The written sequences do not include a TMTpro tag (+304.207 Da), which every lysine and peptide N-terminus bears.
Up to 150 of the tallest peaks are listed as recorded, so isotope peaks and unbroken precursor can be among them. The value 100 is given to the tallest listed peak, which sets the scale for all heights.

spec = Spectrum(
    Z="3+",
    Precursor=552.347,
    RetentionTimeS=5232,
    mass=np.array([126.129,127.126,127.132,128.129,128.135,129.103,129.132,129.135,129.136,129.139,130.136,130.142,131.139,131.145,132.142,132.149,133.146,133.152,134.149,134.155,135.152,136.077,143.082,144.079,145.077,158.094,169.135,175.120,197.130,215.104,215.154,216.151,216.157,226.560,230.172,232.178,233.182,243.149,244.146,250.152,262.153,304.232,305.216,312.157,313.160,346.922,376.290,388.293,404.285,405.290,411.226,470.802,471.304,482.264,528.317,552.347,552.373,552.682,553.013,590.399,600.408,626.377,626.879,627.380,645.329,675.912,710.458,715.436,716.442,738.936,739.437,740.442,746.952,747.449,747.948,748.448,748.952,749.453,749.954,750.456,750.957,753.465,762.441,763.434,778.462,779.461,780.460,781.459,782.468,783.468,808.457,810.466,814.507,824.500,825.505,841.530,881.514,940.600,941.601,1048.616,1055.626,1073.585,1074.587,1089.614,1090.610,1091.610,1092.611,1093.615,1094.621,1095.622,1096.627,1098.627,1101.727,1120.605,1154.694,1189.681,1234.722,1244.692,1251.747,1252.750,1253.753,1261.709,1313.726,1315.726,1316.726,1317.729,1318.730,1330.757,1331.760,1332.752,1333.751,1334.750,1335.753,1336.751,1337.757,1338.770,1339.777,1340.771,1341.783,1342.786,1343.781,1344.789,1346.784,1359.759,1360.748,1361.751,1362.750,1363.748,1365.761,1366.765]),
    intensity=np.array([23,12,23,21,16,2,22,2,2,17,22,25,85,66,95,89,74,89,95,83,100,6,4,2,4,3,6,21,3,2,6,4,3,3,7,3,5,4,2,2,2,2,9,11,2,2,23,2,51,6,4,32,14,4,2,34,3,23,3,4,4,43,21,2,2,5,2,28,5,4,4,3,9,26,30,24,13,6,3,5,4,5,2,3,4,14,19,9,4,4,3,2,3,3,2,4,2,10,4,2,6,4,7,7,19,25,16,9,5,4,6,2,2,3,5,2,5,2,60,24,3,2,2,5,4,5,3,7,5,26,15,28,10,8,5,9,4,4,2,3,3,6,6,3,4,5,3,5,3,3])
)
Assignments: 175.120 y(1), 841.530 y(4), 940.600 y(5), 470.802 y(5)²⁺, 1055.626 y(6), 528.317 y(6)²⁺, 1154.694 y(7), 1251.747 y(8), 626.377 y(8)²⁺, 404.285 b(1), 600.408 b(3), 715.436 b(4), 814.507 b(5), 1048.616 b(7), 158.094 y(1)-NH3, 590.399 y(2)-NH3, 753.465 y(3)-NH3, 824.500 y(4)-NH3, 1234.722 y(8)-NH3, 376.290 a(1), 552.347 precursor³⁺, 169.135 PV-CO internal, 197.130 PV internal, 215.104 VD internal, 312.157 PVD internal, 411.226 PVDV internal, 482.264 PVDVA internal, 645.329 PVDVAY internal, 136.077 imm. Y, 305.216 tag ion, 126.129 reporter ion, 127.126 reporter ion, 127.132 reporter ion, 128.129 reporter ion, 128.135 reporter ion, 129.132 reporter ion, 129.135 reporter ion, 129.136 reporter ion, 129.139 reporter ion, 130.136 reporter ion, 130.142 reporter ion, 131.139 reporter ion, 131.145 reporter ion, 132.142 reporter ion, 132.149 reporter ion, 133.146 reporter ion, 133.152 reporter ion, 134.149 reporter ion, 134.155 reporter ion, 135.152 reporter ion, 313.160 PVD internal M+1, 405.290 b(1) M+1, 471.304 y(5)²⁺ M+1, 552.682 precursor³⁺ M+1, 553.013 precursor³⁺ M+2, 626.879 y(8)²⁺ M+1, 627.380 y(8)²⁺ M+2, 716.442 b(4) M+1, 825.505 y(4)-NH3 M+1, 941.601 y(5) M+1, 1252.750 y(8) M+1, 1253.753 y(8) M+2
Candidate peptides:
  VPVDVAYKR (99%)
Modifications: only the fixed ones | Elemental formula: C64[13C]14H129N15[15N]4O19 | Monoisotopic mass: 1654.0063 Da | Matched intensity: 72% | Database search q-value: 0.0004 | Protein: Plectin (Plec, Q9QXS1) | Location: 2968-2976

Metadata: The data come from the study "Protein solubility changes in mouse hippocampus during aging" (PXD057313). The sample originates from Mus musculus. Sample details: run type: fraction series; material: hippocampus; fraction: 7. Digestion of the proteins employed trypsin. The instrument was Orbitrap Exploris 480, and the fragmentation method was HCD.